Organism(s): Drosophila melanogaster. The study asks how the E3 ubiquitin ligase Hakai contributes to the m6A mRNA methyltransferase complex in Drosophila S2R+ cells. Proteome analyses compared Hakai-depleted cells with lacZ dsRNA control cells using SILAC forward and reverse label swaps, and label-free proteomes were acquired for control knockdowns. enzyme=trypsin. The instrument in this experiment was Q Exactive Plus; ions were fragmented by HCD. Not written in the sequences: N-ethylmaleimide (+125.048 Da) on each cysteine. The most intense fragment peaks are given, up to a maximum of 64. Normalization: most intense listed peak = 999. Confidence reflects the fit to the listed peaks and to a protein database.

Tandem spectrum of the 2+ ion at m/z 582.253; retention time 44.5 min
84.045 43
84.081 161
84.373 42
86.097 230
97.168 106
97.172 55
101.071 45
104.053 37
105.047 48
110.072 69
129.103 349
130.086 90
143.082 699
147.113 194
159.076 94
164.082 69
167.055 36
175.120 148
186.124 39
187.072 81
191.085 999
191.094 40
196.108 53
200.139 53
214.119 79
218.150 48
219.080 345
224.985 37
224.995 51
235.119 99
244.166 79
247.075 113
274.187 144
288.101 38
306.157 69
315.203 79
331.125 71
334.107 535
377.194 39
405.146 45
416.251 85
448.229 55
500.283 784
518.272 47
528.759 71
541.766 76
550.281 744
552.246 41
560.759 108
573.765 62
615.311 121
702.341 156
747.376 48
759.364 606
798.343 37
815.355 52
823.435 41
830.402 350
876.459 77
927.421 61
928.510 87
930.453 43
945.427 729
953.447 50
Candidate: SMDAGSDPEVR
Match confidence: very strong
PTMs: none; Calculated monoisotopic mass: 1162.4925 Da; Explained intensity: 54%; Backbone bonds with an ion: 8 of 10; Taxon: Drosophila melanogaster; Stretches of unproven order: S1-M2, P8-E9
Fragment matches:
84.045 43 E-H2O immonium
84.081 161 n/a
84.373 42 n/a
86.097 230 n/a
97.168 106 n/a
97.172 55 n/a
101.071 45 n/a
104.053 37 M immonium
105.047 48 n/a
110.072 69 n/a
129.103 349 n/a
130.086 90 n/a
143.082 699 n/a
147.113 194 n/a
159.076 94 internal DA-CO
164.082 69 n/a
167.055 36 n/a
175.120 148 y(1)
186.124 39 n/a
187.072 81 internal DA
191.085 999 a(2)
191.094 40 n/a
196.108 53 n/a
200.139 53 n/a
214.119 79 n/a
218.150 48 n/a
219.080 345 b(2)
224.985 37 n/a
224.995 51 n/a
235.119 99 n/a
244.166 79 n/a
247.075 113 internal MD
274.187 144 y(2)
288.101 38 n/a
306.157 69 n/a
315.203 79 n/a
331.125 71 internal DAGS
334.107 535 b(3)
377.194 39 n/a
405.146 45 b(4)
416.251 85 n/a
448.229 55 n/a
500.283 784 y(4)
518.272 47 n/a
528.759 71 n/a
541.766 76 n/a
550.281 744 n/a
552.246 41 n/a
560.759 108 n/a
573.765 62 n/a
615.311 121 y(5)
702.341 156 y(6)
747.376 48 n/a
759.364 606 y(7)
798.343 37 n/a
815.355 52 n/a
823.435 41 n/a
830.402 350 y(8)
876.459 77 n/a
927.421 61 y(9)-H2O
928.510 87 n/a
930.453 43 n/a
945.427 729 y(9)
953.447 50 n/a